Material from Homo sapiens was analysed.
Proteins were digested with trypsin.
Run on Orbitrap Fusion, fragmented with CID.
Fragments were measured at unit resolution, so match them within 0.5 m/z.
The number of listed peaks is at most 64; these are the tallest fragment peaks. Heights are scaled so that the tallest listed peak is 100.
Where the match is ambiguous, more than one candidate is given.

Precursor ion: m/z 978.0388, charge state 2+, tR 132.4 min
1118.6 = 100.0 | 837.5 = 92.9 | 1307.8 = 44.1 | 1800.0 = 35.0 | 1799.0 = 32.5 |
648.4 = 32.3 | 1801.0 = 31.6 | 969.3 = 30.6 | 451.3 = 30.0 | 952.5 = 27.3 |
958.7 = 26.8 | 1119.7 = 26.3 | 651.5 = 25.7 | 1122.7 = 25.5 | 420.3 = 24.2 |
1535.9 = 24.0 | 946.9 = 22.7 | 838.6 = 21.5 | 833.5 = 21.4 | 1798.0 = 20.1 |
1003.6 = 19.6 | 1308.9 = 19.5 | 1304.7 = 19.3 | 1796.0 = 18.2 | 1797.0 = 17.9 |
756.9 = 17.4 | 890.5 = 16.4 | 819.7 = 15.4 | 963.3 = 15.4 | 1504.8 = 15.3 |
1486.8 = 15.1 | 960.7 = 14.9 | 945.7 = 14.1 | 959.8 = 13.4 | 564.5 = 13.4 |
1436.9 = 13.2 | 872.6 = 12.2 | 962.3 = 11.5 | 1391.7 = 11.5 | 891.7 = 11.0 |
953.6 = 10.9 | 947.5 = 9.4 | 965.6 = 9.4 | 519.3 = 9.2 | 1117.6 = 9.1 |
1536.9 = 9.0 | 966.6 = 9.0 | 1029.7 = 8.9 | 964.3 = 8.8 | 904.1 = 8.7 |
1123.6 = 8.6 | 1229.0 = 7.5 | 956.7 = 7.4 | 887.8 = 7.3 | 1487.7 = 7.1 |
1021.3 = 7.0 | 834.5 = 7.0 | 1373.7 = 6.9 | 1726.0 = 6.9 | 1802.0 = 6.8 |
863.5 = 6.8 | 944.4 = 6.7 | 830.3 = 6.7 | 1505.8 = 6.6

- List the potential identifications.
  (tmtpro)-DVEGQGLDWSLK(tmtpro) (99%)

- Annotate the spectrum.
  420.3  b1
451.3  y1
519.3  b2
564.5  y2
648.4  b3
651.5  y3
833.5  b5
834.5  b5 13C
837.5  y4
838.6  y4 13C
890.5  b6
891.7  b6 13C
952.5  y5
953.6  y5 13C
969.3  prec-18^2+
1003.6  b7
1118.6  b8
1119.7  b8 13C
1122.7  y7
1123.6  y7 13C
1304.7  b9
1307.8  y9
1308.9  y9 13C
1373.7  b10-18
1391.7  b10
1436.9  y10
1486.8  b11-18
1504.8  b11
1505.8  b11 13C
1535.9  y11
1536.9  y11 13C

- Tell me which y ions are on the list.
  y1, y2, y3, y4, y5, y7, y9, y10 and y11.